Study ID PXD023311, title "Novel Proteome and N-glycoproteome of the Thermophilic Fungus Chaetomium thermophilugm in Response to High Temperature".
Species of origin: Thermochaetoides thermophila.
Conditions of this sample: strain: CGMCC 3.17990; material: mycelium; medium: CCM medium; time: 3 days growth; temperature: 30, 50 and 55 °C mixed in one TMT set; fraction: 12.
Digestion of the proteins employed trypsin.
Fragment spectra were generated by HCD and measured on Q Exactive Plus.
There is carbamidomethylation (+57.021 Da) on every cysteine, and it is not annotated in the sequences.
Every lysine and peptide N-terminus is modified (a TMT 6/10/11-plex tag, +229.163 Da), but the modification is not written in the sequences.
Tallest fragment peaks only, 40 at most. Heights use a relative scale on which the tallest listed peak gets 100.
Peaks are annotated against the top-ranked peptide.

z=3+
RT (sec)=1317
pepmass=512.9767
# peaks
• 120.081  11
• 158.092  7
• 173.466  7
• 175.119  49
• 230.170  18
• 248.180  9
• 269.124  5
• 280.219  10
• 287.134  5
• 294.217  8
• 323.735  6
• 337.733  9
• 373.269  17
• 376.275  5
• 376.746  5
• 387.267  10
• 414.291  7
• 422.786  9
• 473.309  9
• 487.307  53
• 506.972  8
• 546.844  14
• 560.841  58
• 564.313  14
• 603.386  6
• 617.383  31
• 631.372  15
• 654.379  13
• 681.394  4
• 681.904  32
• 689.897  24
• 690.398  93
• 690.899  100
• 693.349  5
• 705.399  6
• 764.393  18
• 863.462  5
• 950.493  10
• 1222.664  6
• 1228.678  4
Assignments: 175.119: y1+ +R, 564.313: y4+ +FLE, 693.349: y5+ +E, 764.393: y6+ +A, 863.462: y7+ +V, 950.493: y8+ +S, 294.217: b1++ +K, 337.733: b2++ +S, 387.267: b3++ +V, 422.786: b4++ +A, 487.307: b5++ +E, 560.841: b6++ +F, 617.383: b7++ +L, 681.904: b8++ +E, 158.092: y1-NH3+, 287.134: y2-NH3+, 506.972: precursor-H2O+++, 120.081: immonium F, 230.170: intact tag
Peptide: KSVAEFLER (0.99)
Modified residues: only the fixed ones | Theoretical neutral mass: 1535.9077 Da | Precursor error: +0.4 ppm | Protein: Glutamate pyruvate transaminase (CTHT_0044020, G0S8Z8)